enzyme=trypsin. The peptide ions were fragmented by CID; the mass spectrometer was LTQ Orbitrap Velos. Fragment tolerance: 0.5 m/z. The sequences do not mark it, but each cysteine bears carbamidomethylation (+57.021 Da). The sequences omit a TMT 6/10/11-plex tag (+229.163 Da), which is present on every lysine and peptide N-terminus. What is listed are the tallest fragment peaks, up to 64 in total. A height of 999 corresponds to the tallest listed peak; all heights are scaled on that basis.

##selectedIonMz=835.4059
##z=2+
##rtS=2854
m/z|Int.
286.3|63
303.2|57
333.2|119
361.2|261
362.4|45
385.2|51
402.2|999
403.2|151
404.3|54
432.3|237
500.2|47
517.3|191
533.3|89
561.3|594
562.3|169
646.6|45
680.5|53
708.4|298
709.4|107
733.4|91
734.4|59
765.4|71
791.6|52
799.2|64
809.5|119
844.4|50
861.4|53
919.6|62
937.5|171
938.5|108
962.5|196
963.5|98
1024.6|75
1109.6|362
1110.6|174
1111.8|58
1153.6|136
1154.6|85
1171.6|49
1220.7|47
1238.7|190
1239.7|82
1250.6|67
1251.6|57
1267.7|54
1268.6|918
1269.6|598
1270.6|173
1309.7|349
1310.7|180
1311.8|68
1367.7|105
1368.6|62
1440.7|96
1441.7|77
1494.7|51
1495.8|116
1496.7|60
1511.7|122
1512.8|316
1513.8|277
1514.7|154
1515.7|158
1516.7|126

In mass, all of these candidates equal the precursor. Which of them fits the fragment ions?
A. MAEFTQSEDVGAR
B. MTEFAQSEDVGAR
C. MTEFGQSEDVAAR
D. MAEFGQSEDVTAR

MAEFTQSEDVGAR, option A. The b and y ions that match come to 21 for A, 15 for B, 3 for C and 10 for D.

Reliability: 99%
Ion assignments: 303.2 y3+, 402.2 y4+, 517.3 y5+, 733.4 y7+, 861.4 y8+, 962.5 y9+, 1109.6 y10+, 1238.7 y11+, 1309.7 y12+, 361.2 b1+, 432.3 b2+, 561.3 b3+, 708.4 b4+, 809.5 b5+, 937.5 b6+, 1024.6 b7+, 1153.6 b8+, 1268.6 b9+, 1367.7 b10+, 1495.8 b12+, 286.3 y3-NH3+, 385.2 y4-NH3+, 500.2 y5-NH3+, 844.4 y8-NH3+, 1220.7 y11-H2O+, 791.6 b5-H2O+, 919.6 b6-H2O+, 1250.6 b9-H2O+, 333.2 a1+, 533.3 a3+, 680.5 a4+, 362.4 b1+ M+1, 403.2 y4+ M+1, 562.3 b3+ M+1, 709.4 b4+ M+1, 938.5 b6+ M+1, 963.5 y9+ M+1, 1110.6 y10+ M+1, 1154.6 b8+ M+1, 1239.7 y11+ M+1, 1269.6 b9+ M+1, 1310.7 y12+ M+1, 1368.6 b10+ M+1, 1496.7 b12+ M+1